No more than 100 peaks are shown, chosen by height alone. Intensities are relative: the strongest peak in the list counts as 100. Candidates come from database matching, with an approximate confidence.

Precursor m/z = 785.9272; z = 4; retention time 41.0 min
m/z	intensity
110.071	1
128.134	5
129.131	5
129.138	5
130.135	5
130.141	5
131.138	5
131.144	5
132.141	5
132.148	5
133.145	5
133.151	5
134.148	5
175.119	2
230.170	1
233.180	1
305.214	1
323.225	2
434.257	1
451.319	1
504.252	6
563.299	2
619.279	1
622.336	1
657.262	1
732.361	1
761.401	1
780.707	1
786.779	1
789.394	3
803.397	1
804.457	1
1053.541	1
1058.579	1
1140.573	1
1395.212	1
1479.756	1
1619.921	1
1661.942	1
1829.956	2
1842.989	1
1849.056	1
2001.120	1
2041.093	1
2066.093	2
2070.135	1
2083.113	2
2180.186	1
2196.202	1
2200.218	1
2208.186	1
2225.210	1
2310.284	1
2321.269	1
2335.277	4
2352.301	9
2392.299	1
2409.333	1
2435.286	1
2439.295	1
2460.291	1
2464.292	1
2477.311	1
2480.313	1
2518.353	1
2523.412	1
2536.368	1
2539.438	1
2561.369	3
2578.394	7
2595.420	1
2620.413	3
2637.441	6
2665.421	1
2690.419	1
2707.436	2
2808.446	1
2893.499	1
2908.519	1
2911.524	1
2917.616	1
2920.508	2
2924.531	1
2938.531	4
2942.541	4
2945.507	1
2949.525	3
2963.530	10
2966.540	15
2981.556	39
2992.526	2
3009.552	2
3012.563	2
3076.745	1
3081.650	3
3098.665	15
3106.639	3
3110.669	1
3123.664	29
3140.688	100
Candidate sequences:
1. [+304.2071]-EEPELRPRPPRPLESHLAIN[+0.9840]GSANR (85%)
2. anything else (15%)
PTMs: a TMTpro tag on the N-terminus and deamidation on N20
Chemical formula: C129[13C]7H223N41[15N]2O42
Theoretical neutral mass: 3139.6811 Da
Explained intensity: 59%
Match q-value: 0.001
From protein: IQ motif and SEC7 domain-containing protein 1 (Iqsec1, A0A0G2JUG7)
Neutral mass: 3139.680 Da
Order not shown by the fragments: P3-E4, L5-R6, P7-R8, P9-R11, P12-E14, G21-N24
What each peak is: 110.071 -> immonium H, 128.134 -> reporter ion, 129.131 -> reporter ion, 129.138 -> reporter ion, 130.135 -> reporter ion, 130.141 -> reporter ion, 131.138 -> reporter ion, 131.144 -> reporter ion, 132.141 -> reporter ion, 132.148 -> reporter ion, 133.145 -> reporter ion, 133.151 -> reporter ion, 134.148 -> reporter ion, 175.119 -> y1, 305.214 -> intact tag, 434.257 -> b1, 504.252 -> y5, 563.299 -> b2, 619.279 -> y6, 732.361 -> y7, 761.401 -> a4, 789.394 -> b4, 803.397 -> y8, 1053.541 -> y10, 1058.579 -> b6, 1140.573 -> y11, 1479.756 -> y14, 1661.942 -> b11, 1829.956 -> y17, 2001.120 -> b14, 2066.093 -> y19-NH3, 2070.135 -> b15-H2O, 2083.113 -> y19, 2208.186 -> b16-NH3, 2225.210 -> b16, 2321.269 -> b17-NH3, 2335.277 -> y21-NH3, 2352.301 -> y21, 2392.299 -> b18-NH3, 2409.333 -> b18, 2561.369 -> y23-NH3, 2578.394 -> y23, 2620.413 -> b20-NH3, 2637.441 -> b20, 2690.419 -> y24-NH3, 2707.436 -> y24, 2949.525 -> b24-NH3, 3140.688 -> precursor

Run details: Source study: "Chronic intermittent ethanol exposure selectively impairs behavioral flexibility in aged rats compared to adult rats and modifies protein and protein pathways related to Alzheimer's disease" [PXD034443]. Species of origin: Rattus norvegicus. Proteins were subjected to digestion with trypsin. MS/MS acquired on Q Exactive HF.